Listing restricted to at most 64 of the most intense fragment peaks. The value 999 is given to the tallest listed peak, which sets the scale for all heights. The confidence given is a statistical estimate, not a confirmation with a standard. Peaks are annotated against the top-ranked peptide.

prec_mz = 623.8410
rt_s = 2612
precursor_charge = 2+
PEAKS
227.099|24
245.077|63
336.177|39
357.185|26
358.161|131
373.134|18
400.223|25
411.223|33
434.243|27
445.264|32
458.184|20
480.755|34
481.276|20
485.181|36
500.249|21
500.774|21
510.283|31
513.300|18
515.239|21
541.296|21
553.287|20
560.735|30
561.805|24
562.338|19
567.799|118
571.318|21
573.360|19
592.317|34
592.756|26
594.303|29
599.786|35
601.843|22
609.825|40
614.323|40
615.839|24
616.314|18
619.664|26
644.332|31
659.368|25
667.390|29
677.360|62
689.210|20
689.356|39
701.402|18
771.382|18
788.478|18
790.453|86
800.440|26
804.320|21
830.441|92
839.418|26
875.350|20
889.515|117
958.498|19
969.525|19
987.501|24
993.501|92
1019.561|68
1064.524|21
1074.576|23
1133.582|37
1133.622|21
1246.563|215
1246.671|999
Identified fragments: 358.161 is b3, 434.243 is y4, 445.264 is y8 2+, 500.774 is y9-H2O 2+, 562.338 is y5, 677.360 is y6, 790.453 is y7, 889.515 is y8, 969.525 is b9, 1133.582 is y10, 1246.671 is parent
Proposed peptide: IDEVLDKVGMK (99%)
Molecular formula: C54H95N13O18S
Monoisotopic mass: 1245.6639 Da
Error: +2.9 ppm
Intensity explained: 46%
Precursor neutral mass: 1245.667 Da
Order not shown by the fragments: D2-E3, V8-G9, M10-K11

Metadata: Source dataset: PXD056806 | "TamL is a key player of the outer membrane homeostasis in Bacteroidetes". Organism of origin: Flavobacterium johnsoniae. Proteolysis: trypsin. Instrument of acquisition: timsTOF Pro.